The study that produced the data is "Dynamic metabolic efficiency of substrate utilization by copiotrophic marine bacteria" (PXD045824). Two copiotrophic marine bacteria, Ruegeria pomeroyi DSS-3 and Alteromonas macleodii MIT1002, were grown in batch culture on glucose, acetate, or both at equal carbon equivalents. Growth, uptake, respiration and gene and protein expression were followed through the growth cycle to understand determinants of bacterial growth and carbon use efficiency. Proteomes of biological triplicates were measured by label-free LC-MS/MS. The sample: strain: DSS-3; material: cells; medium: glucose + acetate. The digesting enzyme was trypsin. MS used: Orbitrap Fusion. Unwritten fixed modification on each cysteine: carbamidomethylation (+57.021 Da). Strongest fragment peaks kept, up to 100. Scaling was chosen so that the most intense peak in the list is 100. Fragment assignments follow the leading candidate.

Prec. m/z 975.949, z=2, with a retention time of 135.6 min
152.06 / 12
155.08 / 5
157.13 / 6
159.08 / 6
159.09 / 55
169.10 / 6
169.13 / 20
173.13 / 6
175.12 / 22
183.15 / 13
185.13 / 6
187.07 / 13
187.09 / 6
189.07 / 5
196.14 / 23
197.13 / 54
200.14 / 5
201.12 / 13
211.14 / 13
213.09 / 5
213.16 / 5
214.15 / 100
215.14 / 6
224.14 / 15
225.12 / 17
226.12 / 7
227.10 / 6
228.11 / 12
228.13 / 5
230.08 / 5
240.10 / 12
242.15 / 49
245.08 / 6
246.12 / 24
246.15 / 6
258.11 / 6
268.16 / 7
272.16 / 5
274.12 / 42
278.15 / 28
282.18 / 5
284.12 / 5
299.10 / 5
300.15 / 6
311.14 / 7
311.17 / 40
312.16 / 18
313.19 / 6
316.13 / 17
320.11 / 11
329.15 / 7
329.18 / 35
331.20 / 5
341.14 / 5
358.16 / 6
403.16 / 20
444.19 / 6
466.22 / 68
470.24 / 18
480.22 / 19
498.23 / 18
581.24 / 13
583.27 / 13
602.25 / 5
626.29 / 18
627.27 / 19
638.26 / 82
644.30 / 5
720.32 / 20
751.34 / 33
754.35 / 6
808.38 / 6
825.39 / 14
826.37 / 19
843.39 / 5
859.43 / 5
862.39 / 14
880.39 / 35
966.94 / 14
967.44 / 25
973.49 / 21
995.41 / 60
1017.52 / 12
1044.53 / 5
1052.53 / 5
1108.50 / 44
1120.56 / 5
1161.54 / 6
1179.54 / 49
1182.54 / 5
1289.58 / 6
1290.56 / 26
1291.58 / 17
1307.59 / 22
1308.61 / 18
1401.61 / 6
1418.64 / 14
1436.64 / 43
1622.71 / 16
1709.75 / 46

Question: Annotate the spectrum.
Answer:
mz,ion
278.15,y2
466.22,y4
581.24,y5
638.26,y6
751.34,y7
880.39,y8
995.41,y9
1108.50,y10
1179.54,y11
1307.59,y12
1436.64,y13
1622.71,y14
1709.75,y15
242.15,b2
329.18,b3
644.30,b5
843.39,b7
862.39,y8-H2O
1289.58,y12-H2O
1290.56,y12-NH3
1418.64,y13-H2O
224.14,b2-H2O
225.12,b2-NH3
311.17,b3-H2O
312.16,b3-NH3
498.23,b4-NH3
626.29,b5-H2O
627.27,b5-NH3
754.35,b6-H2O
825.39,b7-H2O
826.37,b7-NH3
1182.54,b10-H2O
214.15,a2
966.94,prec-H2O(2+)
967.44,prec-NH3(2+)
157.13,int AI-CO
173.13,int IS-CO
185.13,int AI
189.07,int GM
201.12,int IS
230.08,int GDG
240.10,int EQ-H2O
245.08,int DE
246.12,int SW-CO
258.11,int EQ
274.12,int SW
300.15,int AID
311.14,int EQA-H2O
313.19,int QAI
316.13,int WE
320.11,int GMM
329.15,int EQA
358.16,int IDE
444.19,int WEQ
159.09,imm W

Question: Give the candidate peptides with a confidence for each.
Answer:
  QISWEQAIDEIGDGMMK, 0.99

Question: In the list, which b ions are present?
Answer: b2, b3, b5 and b7.